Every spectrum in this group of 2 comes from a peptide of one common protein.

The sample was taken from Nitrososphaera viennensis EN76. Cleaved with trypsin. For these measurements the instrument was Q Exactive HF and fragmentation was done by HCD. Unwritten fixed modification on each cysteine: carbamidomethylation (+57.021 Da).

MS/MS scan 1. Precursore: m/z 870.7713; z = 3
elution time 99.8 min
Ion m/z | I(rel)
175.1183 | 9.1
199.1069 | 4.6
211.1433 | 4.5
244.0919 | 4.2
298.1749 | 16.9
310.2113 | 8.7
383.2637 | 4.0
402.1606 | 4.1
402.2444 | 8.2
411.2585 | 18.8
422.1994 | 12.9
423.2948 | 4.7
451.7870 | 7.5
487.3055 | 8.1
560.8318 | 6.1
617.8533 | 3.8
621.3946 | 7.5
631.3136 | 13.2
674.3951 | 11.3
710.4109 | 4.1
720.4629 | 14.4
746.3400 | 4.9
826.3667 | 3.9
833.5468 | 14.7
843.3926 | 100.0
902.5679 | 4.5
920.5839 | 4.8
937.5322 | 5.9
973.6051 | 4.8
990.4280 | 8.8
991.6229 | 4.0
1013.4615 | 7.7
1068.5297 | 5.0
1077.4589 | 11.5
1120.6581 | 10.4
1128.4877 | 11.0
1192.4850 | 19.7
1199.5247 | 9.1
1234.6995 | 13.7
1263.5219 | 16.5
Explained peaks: 175.1183 [y1 +R]; 402.2444 [y3 +NI]; 631.3136 [y5 +ND]; 746.3400 [y6 +D]; 843.3926 [y7 +P]; 422.1994 [y7 2+]; 990.4280 [y8 +M[Oxidation]]; 1077.4589 [y9 +S]; 1192.4850 [y10 +D]; 1263.5219 [y11 +A]; 199.1069 [b2 +TP]; 298.1749 [b3 +V]; 411.2585 [b4 +L]; 621.3946 [b6 +PI]; 720.4629 [b7 +V]; 833.5468 [b8 +L]; 920.5839 [b9 +S]; 991.6229 [b10 +A]; 1120.6581 [b11 +E]; 1234.6995 [b12 +N]; 826.3667 [y7-NH3]; 1013.4615 [y9-CH4SO]; 1128.4877 [y10-CH4SO]; 1199.5247 [y11-CH4SO]; 902.5679 [b9-H2O]; 973.6051 [b10-H2O]; 383.2637 [a4]; 211.1433 [LP internal]; 244.0919 [EN internal]; 310.2113 [PVL internal]; 402.1606 [SAEN internal]; 423.2948 [VLPI internal]
Ranking:
#1 TPVLPIVLSAENLADSM[Oxidation]PDNDNIR (high, 98%)

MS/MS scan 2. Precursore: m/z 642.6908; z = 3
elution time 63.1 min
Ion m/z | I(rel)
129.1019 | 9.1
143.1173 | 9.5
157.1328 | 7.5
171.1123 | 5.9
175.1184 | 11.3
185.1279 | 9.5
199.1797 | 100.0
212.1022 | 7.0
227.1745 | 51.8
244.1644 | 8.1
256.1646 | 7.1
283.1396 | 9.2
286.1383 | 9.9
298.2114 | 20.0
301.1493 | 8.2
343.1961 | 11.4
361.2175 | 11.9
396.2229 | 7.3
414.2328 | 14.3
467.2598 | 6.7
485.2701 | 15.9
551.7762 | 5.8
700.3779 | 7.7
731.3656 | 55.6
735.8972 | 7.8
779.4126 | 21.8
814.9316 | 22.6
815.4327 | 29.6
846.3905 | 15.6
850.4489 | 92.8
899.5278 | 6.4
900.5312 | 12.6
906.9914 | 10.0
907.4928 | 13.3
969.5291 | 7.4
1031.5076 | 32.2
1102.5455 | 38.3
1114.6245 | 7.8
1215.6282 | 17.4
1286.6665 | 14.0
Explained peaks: 175.1184 [y1 +R]; 361.2175 [y3 +SV]; 731.3656 [y7]; 846.3905 [y8 +D]; 1031.5076 [y10 +GK]; 1102.5455 [y11 +A]; 551.7762 [y11 2+]; 1215.6282 [y12 +I]; 1286.6665 [y13 +A]; 700.3779 [y14 2+ +L]; 735.8972 [y15 2+ +A]; 779.4126 [y16 2+ +S]; 814.9316 [y17 2+ +A]; 850.4489 [y18 2+ +A]; 906.9914 [y19 2+ +L]; 227.1745 [b2 +LL]; 298.2114 [b3 +A]; 199.1797 [a2]; 157.1328 [LA-CO internal]; 185.1279 [LA internal]; 256.1646 [LAA internal]; 301.1493 [GKD internal]; 343.1961 [LAAS internal]; 815.4327 [y17 2+ M+1]; 907.4928 [y19 2+ M+1]
Ranking:
#1 LLAASALAIAGKDPASDSVR (high, 99%)

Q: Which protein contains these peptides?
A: histidine kinase (NVIE_001040, A0A060HFY7).

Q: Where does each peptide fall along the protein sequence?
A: LLAASALAIAGKDPASDSVR (74-93), TPVLPIVLSAENLADSMPDNDNIR (384-407).

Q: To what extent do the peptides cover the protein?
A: Sequence coverage: 44/590 residues, 7%.